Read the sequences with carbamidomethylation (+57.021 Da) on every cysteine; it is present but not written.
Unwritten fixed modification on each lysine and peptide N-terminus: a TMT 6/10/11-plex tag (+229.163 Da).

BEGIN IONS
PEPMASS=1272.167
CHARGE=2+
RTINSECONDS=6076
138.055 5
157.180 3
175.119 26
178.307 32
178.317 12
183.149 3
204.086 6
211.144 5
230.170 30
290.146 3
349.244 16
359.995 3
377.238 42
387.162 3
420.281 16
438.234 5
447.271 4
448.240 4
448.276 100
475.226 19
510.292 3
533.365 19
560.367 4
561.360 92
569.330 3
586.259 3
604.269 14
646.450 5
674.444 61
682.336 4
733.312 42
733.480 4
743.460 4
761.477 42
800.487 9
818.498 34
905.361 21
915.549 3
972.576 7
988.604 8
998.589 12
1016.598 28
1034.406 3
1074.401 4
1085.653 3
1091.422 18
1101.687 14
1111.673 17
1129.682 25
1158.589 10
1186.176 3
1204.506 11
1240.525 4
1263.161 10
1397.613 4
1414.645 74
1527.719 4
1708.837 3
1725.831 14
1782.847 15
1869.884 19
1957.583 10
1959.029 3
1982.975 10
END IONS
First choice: FAILSGPTIPIIGEGDEEANDR - 0.99
Modified residues: only the fixed ones
Molecular formula: C109[13C]4H180N27[15N]O38
Monoisotopic mass: 2542.3118 Da
Cleavages seen: 18 of 21
Neutral mass: 2542.319 Da
Order not fixed by the main ion series: P10-I11, G15-D16, A19-N20
Annotation: {"175.119": "y1", "183.149": "internal IP-CO", "211.144": "internal IP", "230.170": "intact tag", "290.146": "y2", "349.244": "a1", "377.238": "b1", "387.162": "y3-NH3", "420.281": "a2", "448.276": "b2", "475.226": "y4", "510.292": "internal PIIGE", "533.365": "a3", "561.360": "b3", "586.259": "y5-H2O", "604.269": "y5", "646.450": "a4", "674.444": "b4", "733.312": "y6", "733.480": "a5", "743.460": "b5-H2O", "761.477": "b5", "800.487": "b6-H2O", "818.498": "b6", "905.361": "y8", "915.549": "b7", "988.604": "a8", "998.589": "b8-H2O", "1016.598": "b8", "1034.406": "y9", "1074.401": "y10-NH3", "1091.422": "y10", "1101.687": "a9", "1111.673": "b9-H2O", "1129.682": "b9", "1204.506": "y11", "1263.161": "precursor-H2O^2+", "1397.613": "y13-NH3", "1414.645": "y13", "1527.719": "y14", "1725.831": "y16", "1782.847": "y17", "1869.884": "y18", "1982.975": "y19"}

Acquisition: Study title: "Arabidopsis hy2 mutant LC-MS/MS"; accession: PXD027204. The sample was obtained from Arabidopsis thaliana. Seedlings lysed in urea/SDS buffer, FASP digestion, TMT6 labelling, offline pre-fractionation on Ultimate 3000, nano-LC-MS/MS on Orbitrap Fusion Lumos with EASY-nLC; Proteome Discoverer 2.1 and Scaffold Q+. Conditions of this sample: strain: Col-4; material: seedlings; genotype: wild type; medium: half-strength Murashige and Skoog, 1% sucrose, agar; fraction: 5. The sample was digested using trypsin. Data were collected with HCD fragmentation on Orbitrap Fusion Lumos.